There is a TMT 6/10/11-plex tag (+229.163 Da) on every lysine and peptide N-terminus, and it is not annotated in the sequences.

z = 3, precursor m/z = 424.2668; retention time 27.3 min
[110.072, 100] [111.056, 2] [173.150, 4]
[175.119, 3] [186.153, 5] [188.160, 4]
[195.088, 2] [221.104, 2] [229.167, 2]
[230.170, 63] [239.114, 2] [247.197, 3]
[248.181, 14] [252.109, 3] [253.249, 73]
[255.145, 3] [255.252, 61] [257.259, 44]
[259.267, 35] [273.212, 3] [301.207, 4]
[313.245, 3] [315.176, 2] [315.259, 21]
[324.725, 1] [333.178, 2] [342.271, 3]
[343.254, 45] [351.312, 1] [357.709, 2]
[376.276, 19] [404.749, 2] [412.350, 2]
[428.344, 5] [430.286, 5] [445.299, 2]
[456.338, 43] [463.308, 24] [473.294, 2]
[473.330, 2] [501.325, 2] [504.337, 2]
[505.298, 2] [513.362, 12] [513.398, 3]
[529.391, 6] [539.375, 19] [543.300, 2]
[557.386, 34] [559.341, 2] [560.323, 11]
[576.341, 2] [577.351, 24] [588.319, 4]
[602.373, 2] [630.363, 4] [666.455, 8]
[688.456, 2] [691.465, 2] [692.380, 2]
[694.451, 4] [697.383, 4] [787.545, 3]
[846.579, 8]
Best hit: ILTHNSK 0.99
PTMs: only the fixed ones | Formula: C51[13C]8H101N13[15N]2O15 | Calculated mass: 1269.7811 Da | Error: -2.0 ppm | Bond coverage: 6 of 6 | Source protein: UDP-glucose 6-dehydrogenase (KIW84_036069, A0A9D4Y3M5) | Protein positions: 140-146
Peak annotations: 110.072 immonium H | 221.104 int TH-H2O | 230.170 intact tag | 239.114 int TH | 252.109 int HN | 315.259 a1 | 343.254 b1 | 357.709 y4^2+ | 376.276 y1 | 404.749 b5^2+ | 428.344 a2 | 445.299 y2-H2O | 456.338 b2 | 463.308 y2 | 529.391 a3 | 539.375 b3-H2O | 557.386 b3 | 559.341 y3-H2O | 560.323 y3-NH3 | 577.351 y3 | 666.455 a4 | 694.451 b4 | 697.383 y4-NH3

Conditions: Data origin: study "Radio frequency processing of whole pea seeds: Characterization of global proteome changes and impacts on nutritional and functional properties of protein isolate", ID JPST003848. Organism(s): Lathyrus oleraceus subsp. oleraceus. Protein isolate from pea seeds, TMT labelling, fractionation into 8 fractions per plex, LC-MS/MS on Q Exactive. Conditions of this sample: material: seed protein isolate. The enzyme used for digestion was trypsin. Mass spectrometer used: Q Exactive.